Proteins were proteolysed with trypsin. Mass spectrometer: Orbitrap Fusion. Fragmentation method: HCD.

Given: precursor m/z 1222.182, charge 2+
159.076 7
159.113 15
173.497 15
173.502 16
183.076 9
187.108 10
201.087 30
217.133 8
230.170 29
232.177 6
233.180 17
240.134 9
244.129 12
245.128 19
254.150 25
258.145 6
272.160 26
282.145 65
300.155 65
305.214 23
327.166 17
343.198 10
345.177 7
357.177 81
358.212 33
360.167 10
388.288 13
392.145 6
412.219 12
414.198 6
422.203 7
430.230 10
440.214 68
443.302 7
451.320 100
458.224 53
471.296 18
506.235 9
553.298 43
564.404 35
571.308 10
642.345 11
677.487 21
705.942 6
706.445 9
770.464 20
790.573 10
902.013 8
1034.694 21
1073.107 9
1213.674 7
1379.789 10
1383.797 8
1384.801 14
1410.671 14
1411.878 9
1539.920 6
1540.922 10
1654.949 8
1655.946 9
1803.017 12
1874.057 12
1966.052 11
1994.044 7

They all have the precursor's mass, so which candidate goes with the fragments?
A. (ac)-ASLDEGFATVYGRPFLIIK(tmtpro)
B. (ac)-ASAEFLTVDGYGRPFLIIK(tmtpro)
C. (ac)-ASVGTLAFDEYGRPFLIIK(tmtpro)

The peptide is (ac)-ASVGTLAFDEYGRPFLIIK(tmtpro) (C).

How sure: confident
Peak assignments: 159.076 internal GT, 159.113 internal SV-28, 183.076 b(2)-18, 187.108 internal SV, 201.087 b(2), 217.133 internal PF-28, 240.134 internal VGT-18, 244.129 internal SVG, 245.128 internal PF, 258.145 internal VGT, 272.160 a(3), 282.145 b(3)-18, 300.155 b(3), 305.214 intact tag, 343.198 internal GTLA, 345.177 internal SVGT, 357.177 b(4), 358.212 internal PFL, 392.145 internal FDE, 430.230 a(5), 440.214 b(5)-18, 451.320 y(1), 458.224 b(5), 471.296 internal PFLI, 506.235 internal EYGR, 553.298 b(6)-18, 564.404 y(2), 571.308 b(6), 642.345 b(7), 677.487 y(3), 705.942 y(9)^2, 706.445 y(9)^2+i, 770.464 y(10)^2, 790.573 y(4), 1034.694 y(6), 1213.674 precursor-17^2, 1539.920 y(10), 1540.922 y(10)+i, 1654.949 y(11), 1655.946 y(11)+i